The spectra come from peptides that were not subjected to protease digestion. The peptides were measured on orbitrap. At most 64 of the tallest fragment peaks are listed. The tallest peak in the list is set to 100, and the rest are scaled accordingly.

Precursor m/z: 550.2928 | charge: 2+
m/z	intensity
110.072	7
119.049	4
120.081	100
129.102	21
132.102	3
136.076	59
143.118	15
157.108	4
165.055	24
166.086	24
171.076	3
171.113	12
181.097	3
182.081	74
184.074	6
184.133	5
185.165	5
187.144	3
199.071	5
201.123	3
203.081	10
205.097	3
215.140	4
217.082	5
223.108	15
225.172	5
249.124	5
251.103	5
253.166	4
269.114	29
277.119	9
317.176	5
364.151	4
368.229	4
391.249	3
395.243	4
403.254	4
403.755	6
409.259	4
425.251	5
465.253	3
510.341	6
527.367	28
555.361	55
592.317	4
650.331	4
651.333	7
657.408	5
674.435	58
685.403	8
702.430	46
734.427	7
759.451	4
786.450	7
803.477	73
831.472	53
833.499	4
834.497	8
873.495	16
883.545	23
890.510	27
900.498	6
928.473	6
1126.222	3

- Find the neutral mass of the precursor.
  With 1.00728 as the proton mass, (m/z − 1.00728) × 2 = 1098.571 Da.

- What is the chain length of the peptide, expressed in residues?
  Length: 9 residues.

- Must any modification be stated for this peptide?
  No modification to report.

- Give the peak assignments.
  182.081 [y1+], 269.114 [y2+], 555.361 [b5+], 702.430 [b6+], 831.472 [b7+], 251.103 [y2-H2O+], 253.166 [b2-NH3+], 425.251 [b4-NH3+], 685.403 [b6-NH3+], 900.498 [b8-H2O+], 527.367 [a5+], 674.435 [a6+], 803.477 [a7+], 187.144 [internal-TL-CO], 199.071 [internal-ES-H2O], 215.140 [internal-TL], 217.082 [internal-ES], 249.124 [internal-FE-CO], 277.119 [internal-FE], 364.151 [internal-FES], 120.081 [immonium F], 136.076 [immonium Y]

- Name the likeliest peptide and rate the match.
  RLATLFESY, almost certain